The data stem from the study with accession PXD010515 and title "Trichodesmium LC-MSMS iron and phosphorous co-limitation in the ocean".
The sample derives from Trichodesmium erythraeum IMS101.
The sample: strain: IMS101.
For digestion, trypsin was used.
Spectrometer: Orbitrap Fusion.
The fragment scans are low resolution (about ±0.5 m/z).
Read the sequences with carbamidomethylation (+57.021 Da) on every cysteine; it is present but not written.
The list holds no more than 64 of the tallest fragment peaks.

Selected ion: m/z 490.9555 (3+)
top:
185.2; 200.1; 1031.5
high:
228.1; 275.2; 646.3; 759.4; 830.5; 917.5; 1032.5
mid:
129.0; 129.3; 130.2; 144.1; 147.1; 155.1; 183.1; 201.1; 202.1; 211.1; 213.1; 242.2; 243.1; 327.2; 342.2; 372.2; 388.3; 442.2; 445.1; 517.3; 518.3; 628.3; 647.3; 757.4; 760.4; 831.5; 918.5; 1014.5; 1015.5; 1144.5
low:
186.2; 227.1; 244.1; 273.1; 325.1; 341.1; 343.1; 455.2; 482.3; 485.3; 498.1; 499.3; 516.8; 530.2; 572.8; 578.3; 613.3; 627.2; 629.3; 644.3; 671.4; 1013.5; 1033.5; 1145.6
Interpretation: VINLNSALEELKK - 99%
Modified residues: none
Elemental formula: C65H115N17O21
Calculated monoisotopic mass: 1469.8453 Da
Precursor mass error: -0.5 ppm
Share of listed intensity explained: 59%
Cleavages seen: 11 of 12
Protein: RNA methyltransferase, TrmH family, group 3 (Tery_2313, Q112N7)
Position in protein: 193-205
Taxon: Trichodesmium erythraeum
Stretches of unproven order: V1-I2
Peaks accounted for:
147.1	y1
275.2	y2
388.3	y3
517.3	y4
646.3	y5
759.4	y6
830.5	y7
917.5	y8
1031.5	y9
516.8	y9++
1144.5	y10
572.8	y10++
213.1	b2
327.2	b3
499.3	y4-H2O
628.3	y5-H2O
1013.5	y9-H2O
1014.5	y9-NH3
185.2	a2
613.3	a6
485.3	p-H2O+++
647.3	y5 13C
760.4	y6 13C
831.5	y7 13C
918.5	y8 13C
1015.5	y9-NH3 13C
1032.5	y9 13C
1145.6	y10 13C